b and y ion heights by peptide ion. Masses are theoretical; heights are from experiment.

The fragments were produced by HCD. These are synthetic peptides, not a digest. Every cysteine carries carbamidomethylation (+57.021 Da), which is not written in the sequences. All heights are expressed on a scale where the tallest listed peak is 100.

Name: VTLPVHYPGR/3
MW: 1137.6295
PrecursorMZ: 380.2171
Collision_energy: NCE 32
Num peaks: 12
175.119 12 y(1)
201.123 13 b(2)
232.140 2 y(2)
315.161 100 y(5)²⁺
329.193 59 y(3)
364.696 15 y(6)²⁺
413.222 65 y(7)²⁺
469.764 9 y(8)²⁺
492.257 69 y(4)
629.315 76 y(5)
728.384 25 y(6)
825.437 54 y(7)

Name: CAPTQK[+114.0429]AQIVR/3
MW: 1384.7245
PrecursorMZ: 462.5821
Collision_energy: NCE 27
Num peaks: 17
175.119 8 y(1)
232.075 25 b(2)
274.187 7 y(2)
387.271 14 y(3)
400.690 2 b(6)²⁺
414.756 4 y(6)²⁺
478.785 4 y(7)²⁺
500.237 2 b(8)²⁺
515.330 23 y(4)
529.309 5 y(8)²⁺
558.234 3 b(5)
577.836 100 y(9)²⁺
586.367 25 y(5)
613.354 4 y(10)²⁺
828.505 6 y(6)
956.564 4 y(7)
1057.611 3 y(8)

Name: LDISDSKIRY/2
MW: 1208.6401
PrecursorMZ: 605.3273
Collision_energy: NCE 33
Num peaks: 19
182.081 30 y(1)
229.118 31 b(2)
333.700 6 y(5)²⁺
338.182 9 y(2)
342.202 4 b(3)
391.214 6 y(6)²⁺
429.234 3 b(4)
434.730 28 y(7)²⁺
451.266 8 y(3)
491.272 48 y(8)²⁺
514.790 6 b(9)²⁺
544.261 2 b(5)
548.785 28 y(9)²⁺
579.361 8 y(4)
666.393 35 y(5)
781.420 34 y(6)
868.452 100 y(7)
981.536 42 y(8)
1096.563 17 y(9)